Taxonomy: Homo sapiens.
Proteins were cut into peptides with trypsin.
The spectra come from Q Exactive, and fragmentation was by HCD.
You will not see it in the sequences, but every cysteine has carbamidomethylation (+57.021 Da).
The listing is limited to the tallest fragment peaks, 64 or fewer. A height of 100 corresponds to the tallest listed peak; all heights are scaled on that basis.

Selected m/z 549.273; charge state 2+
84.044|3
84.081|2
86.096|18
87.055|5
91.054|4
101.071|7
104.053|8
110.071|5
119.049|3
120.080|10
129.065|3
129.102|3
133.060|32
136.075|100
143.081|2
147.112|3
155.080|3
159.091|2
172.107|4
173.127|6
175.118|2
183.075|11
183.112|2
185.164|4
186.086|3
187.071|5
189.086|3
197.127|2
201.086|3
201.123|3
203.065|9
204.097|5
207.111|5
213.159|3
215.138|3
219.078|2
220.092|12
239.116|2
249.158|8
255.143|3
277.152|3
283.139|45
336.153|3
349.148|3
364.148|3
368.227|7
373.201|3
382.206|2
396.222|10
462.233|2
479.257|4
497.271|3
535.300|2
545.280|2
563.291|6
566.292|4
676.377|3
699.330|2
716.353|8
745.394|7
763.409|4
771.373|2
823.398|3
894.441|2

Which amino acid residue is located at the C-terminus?
Asparagine, symbol N.

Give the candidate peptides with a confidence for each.
HTGPGILSMAN
Probability correct: 98%

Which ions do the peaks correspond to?
133.060: y1 | 204.097: y2 | 239.116: b2 | 563.291: b6 | 676.377: b7 | 763.409: b8 | 382.206: b8(2+) | 894.441: b9 | 186.086: y2-H2O | 187.071: y2-NH3 | 545.280: b6-H2O | 745.394: b8-H2O | 373.201: b8-H2O(2+) | 535.300: a6 | 86.096: immonium L/I | 87.055: immonium N | 104.053: immonium M | 110.071: immonium H